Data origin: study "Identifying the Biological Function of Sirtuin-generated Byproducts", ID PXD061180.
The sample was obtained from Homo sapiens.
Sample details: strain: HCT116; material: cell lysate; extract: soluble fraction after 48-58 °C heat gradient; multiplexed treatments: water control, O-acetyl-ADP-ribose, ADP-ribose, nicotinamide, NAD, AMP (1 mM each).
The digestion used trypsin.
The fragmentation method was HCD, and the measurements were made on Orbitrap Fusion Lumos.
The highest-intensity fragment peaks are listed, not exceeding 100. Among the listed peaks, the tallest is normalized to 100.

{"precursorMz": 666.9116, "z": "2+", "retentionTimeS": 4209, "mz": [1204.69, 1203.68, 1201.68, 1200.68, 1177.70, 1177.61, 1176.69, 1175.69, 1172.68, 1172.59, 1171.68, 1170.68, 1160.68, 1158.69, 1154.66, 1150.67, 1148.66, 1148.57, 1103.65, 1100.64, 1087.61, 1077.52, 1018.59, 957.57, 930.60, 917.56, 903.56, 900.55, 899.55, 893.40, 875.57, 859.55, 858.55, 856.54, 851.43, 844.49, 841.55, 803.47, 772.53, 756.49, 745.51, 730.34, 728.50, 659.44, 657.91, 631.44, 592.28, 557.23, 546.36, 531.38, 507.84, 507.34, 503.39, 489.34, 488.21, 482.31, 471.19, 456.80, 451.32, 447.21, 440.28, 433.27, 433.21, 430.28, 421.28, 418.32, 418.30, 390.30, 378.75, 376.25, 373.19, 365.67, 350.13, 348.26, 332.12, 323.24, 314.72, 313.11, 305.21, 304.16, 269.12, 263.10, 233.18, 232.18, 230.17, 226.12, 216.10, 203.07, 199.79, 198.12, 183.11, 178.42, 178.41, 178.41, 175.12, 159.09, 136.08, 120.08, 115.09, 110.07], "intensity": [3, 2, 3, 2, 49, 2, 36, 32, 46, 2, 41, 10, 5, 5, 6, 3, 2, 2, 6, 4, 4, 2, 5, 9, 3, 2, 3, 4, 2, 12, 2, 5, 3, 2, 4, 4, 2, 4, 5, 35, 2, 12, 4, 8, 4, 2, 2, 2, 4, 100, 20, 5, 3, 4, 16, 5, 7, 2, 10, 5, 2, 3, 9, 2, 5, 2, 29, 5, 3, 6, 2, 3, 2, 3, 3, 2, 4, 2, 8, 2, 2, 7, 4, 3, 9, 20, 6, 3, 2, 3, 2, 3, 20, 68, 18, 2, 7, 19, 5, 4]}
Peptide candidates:
1. [TMTpro]-ALGLLSAVER, fairly high
Modifications: a TMTpro tag on the N-terminus
Elemental formula: C53[13C]7H106N14[15N]2O17
Calculated mass: 1331.8097 Da
Precursor mass error: -0.8 ppm
Matched intensity: 10%
Backbone bonds with an ion: 9 of 9
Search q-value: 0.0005
From protein: DENN domain-containing protein 4B (DENND4B, O75064)
Location: 294-303
Species: Homo sapiens
Precursor neutral mass: 1331.809 Da
Ion assignments: 175.12 is y1, 304.16 is y2, 305.21 is intact tag, 348.26 is a1, 376.25 is b1, 489.34 is b2, 546.36 is b3, 631.44 is a4, 657.91 is precursor-H2O^2, 659.44 is b4, 772.53 is b5, 841.55 is b6-H2O, 844.49 is y8, 859.55 is b6, 930.60 is b7, 957.57 is y9